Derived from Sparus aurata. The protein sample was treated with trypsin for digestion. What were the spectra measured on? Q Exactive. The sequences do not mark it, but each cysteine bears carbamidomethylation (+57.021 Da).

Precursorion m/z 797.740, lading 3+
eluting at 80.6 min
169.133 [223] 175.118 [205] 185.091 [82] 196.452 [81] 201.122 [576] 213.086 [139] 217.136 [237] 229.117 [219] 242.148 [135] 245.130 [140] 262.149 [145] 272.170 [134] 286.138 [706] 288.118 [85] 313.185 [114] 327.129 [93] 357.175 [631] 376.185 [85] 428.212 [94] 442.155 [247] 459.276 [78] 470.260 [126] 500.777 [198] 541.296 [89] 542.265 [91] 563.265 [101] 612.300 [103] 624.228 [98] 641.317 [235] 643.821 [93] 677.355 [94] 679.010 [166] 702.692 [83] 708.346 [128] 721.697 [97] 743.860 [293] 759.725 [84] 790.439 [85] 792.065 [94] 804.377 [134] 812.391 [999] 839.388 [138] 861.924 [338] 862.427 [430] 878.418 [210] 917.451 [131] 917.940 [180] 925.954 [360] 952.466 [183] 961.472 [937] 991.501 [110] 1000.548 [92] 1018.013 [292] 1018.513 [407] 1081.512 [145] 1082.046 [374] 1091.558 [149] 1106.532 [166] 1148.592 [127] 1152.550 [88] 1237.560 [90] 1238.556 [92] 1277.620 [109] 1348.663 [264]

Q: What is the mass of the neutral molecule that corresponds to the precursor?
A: The neutral mass is 2390.198 Da, from (m/z − 1.00728) × 3.

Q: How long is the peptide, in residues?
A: 22 amino acid residues.

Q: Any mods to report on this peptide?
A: No reportable modification.

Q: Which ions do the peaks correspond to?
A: 175.118 -> y1 +R, 459.276 -> y3 +QR, 1000.548 -> y8, 500.777 -> y8++, 643.821 -> y11++ +NGD, 708.346 -> y12++ +E, 743.860 -> y13++ +A, 812.391 -> y14++ +H, 861.924 -> y15++ +V, 925.954 -> y16++ +Q, 961.472 -> y17++ +A, 1018.013 -> y18++ +I, 702.692 -> y19+++ +A, 1082.046 -> y20++ +G, 721.697 -> y20+++, 229.117 -> b2 +DL, 286.138 -> b3 +G, 357.175 -> b4 +A, 470.260 -> b5 +I, 541.296 -> b6 +A, 952.466 -> y17-H2O++, 201.122 -> a2, 792.065 -> p-NH3+++, 242.148 -> int LGA, 313.185 -> int IAQ, 862.427 -> y15++ isotope, 1018.513 -> y18++ isotope

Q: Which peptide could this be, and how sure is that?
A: DLGAIAQVHAENGDIVAEEQRR (0.99)